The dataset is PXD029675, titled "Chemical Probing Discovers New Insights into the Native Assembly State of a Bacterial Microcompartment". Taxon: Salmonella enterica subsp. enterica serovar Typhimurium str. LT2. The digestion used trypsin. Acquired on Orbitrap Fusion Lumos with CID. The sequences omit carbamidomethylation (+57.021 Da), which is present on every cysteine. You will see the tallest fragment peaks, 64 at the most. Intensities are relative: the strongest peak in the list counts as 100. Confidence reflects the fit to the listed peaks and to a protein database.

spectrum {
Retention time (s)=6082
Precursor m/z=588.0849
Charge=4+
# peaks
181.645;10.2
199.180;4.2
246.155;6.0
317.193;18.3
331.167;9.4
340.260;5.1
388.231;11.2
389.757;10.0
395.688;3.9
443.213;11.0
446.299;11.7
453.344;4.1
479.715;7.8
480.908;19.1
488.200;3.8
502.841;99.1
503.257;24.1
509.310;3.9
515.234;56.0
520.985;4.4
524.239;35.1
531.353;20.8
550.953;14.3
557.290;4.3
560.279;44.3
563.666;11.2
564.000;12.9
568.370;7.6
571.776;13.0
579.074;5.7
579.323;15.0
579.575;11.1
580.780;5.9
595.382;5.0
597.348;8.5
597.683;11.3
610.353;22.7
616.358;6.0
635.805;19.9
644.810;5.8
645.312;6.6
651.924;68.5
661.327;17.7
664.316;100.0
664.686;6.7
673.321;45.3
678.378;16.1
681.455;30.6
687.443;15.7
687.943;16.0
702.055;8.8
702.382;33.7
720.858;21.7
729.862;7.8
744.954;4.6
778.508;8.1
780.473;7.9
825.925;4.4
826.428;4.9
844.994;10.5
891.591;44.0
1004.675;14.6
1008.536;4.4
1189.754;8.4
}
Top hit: ILLIDLPLLGQLADAETGDAAAR [0.90]
Calculated monoisotopic mass: 2348.2951 Da | Error: +6.5 ppm | From protein: Bacterial microcompartment assembly protein PduM (pduM, Q9XDN4) | Residues the ladder does not order: A13-A15, A22-R23
Peaks accounted for:
199.180 a2
246.155 y2
317.193 y3
331.167 y7(2+)
340.260 b3
388.231 y4
395.688 y8(2+)
453.344 b4
479.715 y10-H2O(2+)
503.257 y5
509.310 int(PLLGQ)
515.234 y11-H2O(2+)
524.239 y11(2+)
560.279 y6
568.370 b5
571.776 y12-H2O(2+)
580.780 y12(2+)
635.805 y13-H2O(2+)
644.810 y13(2+)
645.312 y13(2+) isotope
661.327 y7
664.316 y14-H2O(2+)
673.321 y14(2+)
681.455 b6
720.858 y15-H2O(2+)
729.862 y15(2+)
778.508 b7
825.925 y17-H2O(2+)
826.428 y17-H2O(2+) isotope
891.591 b8
1004.675 b9
1189.754 b11